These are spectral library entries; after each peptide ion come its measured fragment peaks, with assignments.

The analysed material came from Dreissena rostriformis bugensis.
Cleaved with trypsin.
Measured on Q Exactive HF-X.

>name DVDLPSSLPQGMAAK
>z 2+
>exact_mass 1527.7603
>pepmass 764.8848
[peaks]
    101.0714,6 "immonium Q"
    102.0553,5
    110.0715,16
    120.0809,20
    129.1021,39 "y1-H2O"
    130.0863,8 "y1-NH3"
    136.0758,32
    147.1130,14 "y1"
    157.0975,12 "int(PS-CO)"
    159.0921,8
    169.0969,5
    169.1329,6
    173.0925,6
    173.1285,8
    175.1193,22
    185.0914,7 "int(PS)"
    185.1646,7
    187.1074,43 "a2"
    201.1229,15 "y2-NH3"
    210.0259,10
    215.1025,40 "b2"
    215.1395,8
    226.1196,14 "int(PQ)"
    229.1177,8 "int(DL)"
    240.1344,7
    244.1314,6
    244.1660,7
    254.1153,5 "int(PSS-H2O)"
    258.1454,6
    260.0859,6
    272.1259,6 "int(PSS)"
    289.1883,6 "y3"
    325.1880,10
    330.1291,100 "b3"
    339.2032,7 "int(LPQ)"
    343.1975,6
    367.1974,7
    385.2060,6 "int(LPSS)"
    410.0060,5
    410.0742,7
    414.1813,6 "int(PQGM)"
    415.2201,5 "a4"
    443.2150,6 "b4"
    477.2447,11 "y5"
    489.2830,7
    543.7833,8 "y11^2"
    586.3468,6
    702.3588,63 "y7"
    721.4133,5
    744.3995,82
    749.4099,6
    750.4172,8
    816.4171,6
    859.4179,9
    862.4911,6
    863.4933,9
    902.4774,9 "y9"
    958.4916,9
    976.5814,7
    989.5049,13 "y10"
    1073.5183,16
    1086.5630,65 "y11"
    1186.6136,10
    1187.6010,8
END
Est. probability: 0.99